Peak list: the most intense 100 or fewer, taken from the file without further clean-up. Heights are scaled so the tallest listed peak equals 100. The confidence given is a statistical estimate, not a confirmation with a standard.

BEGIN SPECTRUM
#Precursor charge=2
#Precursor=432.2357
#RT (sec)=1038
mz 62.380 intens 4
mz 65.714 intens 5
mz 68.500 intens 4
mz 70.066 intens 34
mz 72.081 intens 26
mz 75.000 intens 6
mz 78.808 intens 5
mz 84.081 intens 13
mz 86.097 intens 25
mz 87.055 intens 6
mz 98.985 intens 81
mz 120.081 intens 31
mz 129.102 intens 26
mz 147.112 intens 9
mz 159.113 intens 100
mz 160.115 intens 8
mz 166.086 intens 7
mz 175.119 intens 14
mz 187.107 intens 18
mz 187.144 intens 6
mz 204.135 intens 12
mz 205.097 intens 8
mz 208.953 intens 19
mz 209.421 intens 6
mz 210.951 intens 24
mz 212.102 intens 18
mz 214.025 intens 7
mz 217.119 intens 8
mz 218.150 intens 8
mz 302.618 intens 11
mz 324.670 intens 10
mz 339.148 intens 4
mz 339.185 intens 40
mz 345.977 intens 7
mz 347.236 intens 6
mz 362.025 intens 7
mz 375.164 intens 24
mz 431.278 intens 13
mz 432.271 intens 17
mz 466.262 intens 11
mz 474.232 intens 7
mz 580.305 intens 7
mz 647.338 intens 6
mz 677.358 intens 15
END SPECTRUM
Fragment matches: 147.112 = y1 +K, 204.135 = y2 +G, 466.262 = y4 +YV, 580.305 = y5 +N, 677.358 = y6 +P, 339.185 = y6^2+, 187.107 = b2 +SV, 129.102 = y1-H2O, 159.113 = a2, 375.164 = int PNY, 474.232 = int VPNY, 70.066 = P immonium, 72.081 = V immonium, 84.081 = K-NH3 immonium, 87.055 = N immonium, 160.115 = a2 isotope
Assignment: SVPNYVGK [confident, 98%]
PTMs: none; Chemical formula: C39H62N10O12; Precursor error: +2.3 ppm; Explained intensity: 49%; Bond coverage: 5 of 7; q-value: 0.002; From protein: Glucose-methanol-choline oxidoreductase N-terminal domain-containing protein (ASPBRDRAFT_37016, A0A1L9V1G5); Residues: 74-81; Protein's organism: Aspergillus brasiliensis; Residues whose order the peaks leave open: S1-V2, Y5-V6

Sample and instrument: Sample origin: Aspergillus brasiliensis CBS 101740. Sample details: strain: CBS 101740; material: conidia; treatment: untreated control; dose: 0 J/cm2. Digestion protease: trypsin. The data come from Q Exactive HF.